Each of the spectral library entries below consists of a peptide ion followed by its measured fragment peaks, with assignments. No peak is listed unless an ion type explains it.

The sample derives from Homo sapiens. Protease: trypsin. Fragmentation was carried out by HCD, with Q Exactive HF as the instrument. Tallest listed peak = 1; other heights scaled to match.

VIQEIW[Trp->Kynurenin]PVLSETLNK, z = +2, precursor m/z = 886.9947
129.10;0.126 y1-H2O,
130.09;0.045 y1-NH3,
147.11;0.114 y1,
169.13;0.044 int PV-CO,
185.16;0.363 a2,
197.13;0.093 int PV,
201.12;0.059 int LS,
213.16;0.196 b2,
215.14;0.073 int TL,
225.12;0.042 int EI-H2O,
230.11;0.097 int QE-CO,
240.10;0.096 int QE-H2O,
242.15;0.130 int IQ,
243.13;0.042 int EI,
258.11;0.539 int QE,
261.16;0.095 y2,
304.17;0.046 int IW[Trp->Kynurenin],
310.21;0.065 int PVL,
341.22;0.416 b3,
353.18;0.088 int IQE-H2O,
371.19;0.289 int IQE,
442.27;0.052 a4,
470.26;0.679 b4,
475.29;0.136 y4,
526.29;0.070 int PVLSE,
583.35;0.114 b5,
604.33;0.066 y5,
627.34;0.056 int PVLSET,
691.36;0.218 y6,
771.92;0.058 y13-H2O(2+),
804.44;0.183 y7,
903.52;0.045 y8,
982.56;0.053 y9-H2O,
1000.57;1.000 y9,
1173.62;0.159 y10-NH3,
1190.64;0.416 y10,
1303.73;0.164 y11,
1432.77;0.130 y12
Est. probability: 90%

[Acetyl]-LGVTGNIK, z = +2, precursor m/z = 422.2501
128.11;0.974 a1,
129.10;1.000 y1-H2O,
130.09;0.341 y1-NH3,
147.11;0.708 y1,
156.10;0.380 b1,
213.12;0.212 b2,
242.19;0.136 y2-H2O,
260.20;0.841 y2,
374.24;0.108 y3,
431.26;0.184 y4,
532.31;0.636 y5,
688.40;0.583 y7
Est. probability: 90%

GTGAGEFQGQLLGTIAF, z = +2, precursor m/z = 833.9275
120.08;0.988 immonium F,
141.07;0.193 b2-H2O,
143.12;0.103 int LG-CO,
157.13;0.278 int IA-CO,
159.08;0.245 b2,
166.09;1.000 y1,
171.11;0.150 int LG,
185.13;0.354 int IA,
186.09;0.281 int QG,
187.07;0.121 int GE,
187.14;0.239 int TI-CO,
197.13;0.147 int TI-H2O,
198.09;0.342 b3-H2O,
215.14;0.266 int TI,
216.10;0.142 b3,
237.12;0.791 y2,
242.15;0.151 int QL,
254.15;0.646 int LGT-H2O,
259.14;0.146 a4,
272.16;0.207 int LGT,
276.13;0.110 int FQ,
287.13;0.212 b4,
299.17;0.199 int GQL,
326.15;0.136 b5-H2O,
343.20;0.173 int GTIA,
455.19;0.251 b6-H2O,
620.27;0.178 b7,
730.32;0.263 b8-H2O,
748.33;0.184 b8,
915.40;0.234 b10-H2O,
933.40;0.310 b10,
1028.47;0.452 b11-H2O,
1046.49;0.583 b11,
1141.56;0.123 b12-H2O,
1299.63;0.452 b14-H2O,
1317.64;0.136 b14
Est. probability: 99%